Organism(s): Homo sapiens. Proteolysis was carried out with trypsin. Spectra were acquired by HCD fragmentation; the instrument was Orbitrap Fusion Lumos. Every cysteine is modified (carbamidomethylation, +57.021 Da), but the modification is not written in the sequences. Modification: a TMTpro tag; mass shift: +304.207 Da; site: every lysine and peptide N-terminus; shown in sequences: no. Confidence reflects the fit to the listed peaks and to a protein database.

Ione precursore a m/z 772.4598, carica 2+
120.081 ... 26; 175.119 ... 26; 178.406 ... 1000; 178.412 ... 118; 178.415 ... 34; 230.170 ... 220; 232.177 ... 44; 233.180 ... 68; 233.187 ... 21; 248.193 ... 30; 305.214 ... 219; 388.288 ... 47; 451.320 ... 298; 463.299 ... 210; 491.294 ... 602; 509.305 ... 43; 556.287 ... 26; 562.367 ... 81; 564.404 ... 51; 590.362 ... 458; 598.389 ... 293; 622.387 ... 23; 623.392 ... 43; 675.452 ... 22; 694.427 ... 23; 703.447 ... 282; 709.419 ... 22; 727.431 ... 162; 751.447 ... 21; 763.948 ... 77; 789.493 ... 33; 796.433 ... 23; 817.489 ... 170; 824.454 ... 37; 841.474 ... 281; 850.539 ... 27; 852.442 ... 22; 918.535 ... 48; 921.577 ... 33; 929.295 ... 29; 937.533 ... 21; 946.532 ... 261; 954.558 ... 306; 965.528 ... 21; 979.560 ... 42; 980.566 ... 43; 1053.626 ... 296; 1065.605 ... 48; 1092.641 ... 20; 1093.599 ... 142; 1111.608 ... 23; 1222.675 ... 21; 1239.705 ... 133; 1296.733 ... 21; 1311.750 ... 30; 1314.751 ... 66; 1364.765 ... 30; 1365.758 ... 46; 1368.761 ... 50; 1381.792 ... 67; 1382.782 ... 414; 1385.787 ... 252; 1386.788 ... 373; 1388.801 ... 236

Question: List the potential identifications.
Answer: {"WVLNEFK": "99%"}

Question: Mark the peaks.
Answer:
- immonium F, 120.081
- intact tag, 305.214
- y1, 451.320
- a1, 463.299
- b1, 491.294
- a2, 562.367
- b2, 590.362
- y2, 598.389
- a3, 675.452
- b3, 703.447
- y3-H2O, 709.419
- y3, 727.431
- prec-NH3++, 763.948
- a4, 789.493
- b4, 817.489
- y4-NH3, 824.454
- y4, 841.474
- a5, 918.535
- y5-NH3, 937.533
- b5, 946.532
- y5, 954.558
- y6, 1053.626
- a6, 1065.605
- b6, 1093.599

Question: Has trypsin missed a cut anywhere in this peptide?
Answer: There are none.

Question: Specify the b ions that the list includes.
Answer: b1, b2, b3, b4, b5 and b6.